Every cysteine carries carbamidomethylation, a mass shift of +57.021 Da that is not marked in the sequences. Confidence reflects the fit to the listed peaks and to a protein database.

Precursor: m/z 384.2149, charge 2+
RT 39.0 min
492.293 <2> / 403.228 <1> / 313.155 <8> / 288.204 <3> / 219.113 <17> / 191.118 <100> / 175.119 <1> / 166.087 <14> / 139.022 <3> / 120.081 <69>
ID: AGFGFLR
Conf.: good, 95%
Could also be: -
Modifications: none
Formula: C37H54N10O8
Calculated monoisotopic mass: 766.4126 Da
Error: +3.4 ppm
Intensity explained: 34%
Bond coverage: 3 of 6
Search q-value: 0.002
Precursor neutral mass: 766.415 Da
Order taken from the database: A1-F3, G4-F5
Assigned peaks: 175.119 y1 | 288.204 y2 | 492.293 y4 | 120.081 imm(F)

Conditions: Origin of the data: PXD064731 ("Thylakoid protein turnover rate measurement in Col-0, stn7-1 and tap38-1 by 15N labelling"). The sample material stems from Arabidopsis thaliana. Digested with trypsin. Precursors were fragmented using HCD; instrument: Orbitrap Exploris 240.